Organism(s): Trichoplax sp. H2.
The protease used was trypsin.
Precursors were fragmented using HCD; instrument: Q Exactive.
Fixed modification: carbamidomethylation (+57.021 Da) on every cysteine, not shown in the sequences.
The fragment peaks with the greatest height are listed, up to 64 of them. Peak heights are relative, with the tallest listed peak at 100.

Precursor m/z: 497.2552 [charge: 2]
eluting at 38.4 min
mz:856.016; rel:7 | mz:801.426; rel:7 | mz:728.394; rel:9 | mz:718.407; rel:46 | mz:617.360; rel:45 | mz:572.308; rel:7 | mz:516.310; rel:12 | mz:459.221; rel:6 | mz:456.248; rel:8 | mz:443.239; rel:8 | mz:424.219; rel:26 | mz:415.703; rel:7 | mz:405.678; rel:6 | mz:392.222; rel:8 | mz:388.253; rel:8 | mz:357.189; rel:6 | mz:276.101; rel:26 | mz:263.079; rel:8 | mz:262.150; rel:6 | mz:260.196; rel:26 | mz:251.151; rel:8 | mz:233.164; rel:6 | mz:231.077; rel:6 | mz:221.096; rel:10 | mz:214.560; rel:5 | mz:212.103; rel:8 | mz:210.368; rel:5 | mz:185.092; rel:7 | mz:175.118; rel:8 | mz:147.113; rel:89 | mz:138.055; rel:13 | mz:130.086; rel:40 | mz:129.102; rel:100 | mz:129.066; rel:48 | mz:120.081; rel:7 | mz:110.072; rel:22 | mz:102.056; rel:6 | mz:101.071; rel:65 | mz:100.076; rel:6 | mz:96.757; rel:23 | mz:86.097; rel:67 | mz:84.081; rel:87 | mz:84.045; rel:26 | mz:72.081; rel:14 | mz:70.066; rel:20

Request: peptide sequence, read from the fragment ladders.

Precursor neutral mass is 992.496 Da (m/z 497.2552, charge state 2+).

y series read C-terminus first; origin at water plus a proton (19.018):
y1 147.113: +128.095 = K
y2 260.196: +113.083 = L/I
y3 388.253: +128.057 = Q
y4 516.310: +128.057 = Q
y5 617.360: +101.050 = T
y6 718.407: +101.047 = T
Delta (MH+ - last y): 275.10 = a gap, perhaps M(+15.99) + Q

b ions, from the N-terminus, starting at a proton (1.007):
b? 129.066: +128.059 = a gap, perhaps Q, or A + G
b? 276.101: +147.035 = M(+15.99)

Reading, N- to C-terminus: (128.059 Da)M(ox)TTQQLK (unresolved stretches are given as masses). L is written for L/I.

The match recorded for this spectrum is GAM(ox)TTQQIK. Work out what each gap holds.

128.059 = GA (calculated 128.059)
The whole peptide comes to 992.496 Da, against 992.496 measured.

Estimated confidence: 99%
Peaks accounted for: 147.113 [y1], 260.196 [y2], 388.253 [y3], 516.310 [y4], 617.360 [y5], 718.407 [y6], 129.066 [b2], 276.101 [b3], 129.102 [y1-H2O], 130.086 [y1-NH3], 424.219 [y7-H2O++], 212.103 [b3-CH4SO], 101.071 [a2], 459.221 [internal TTQQ], 84.045 [immonium Q-NH3], 84.081 [immonium K-NH3], 86.097 [immonium L/I]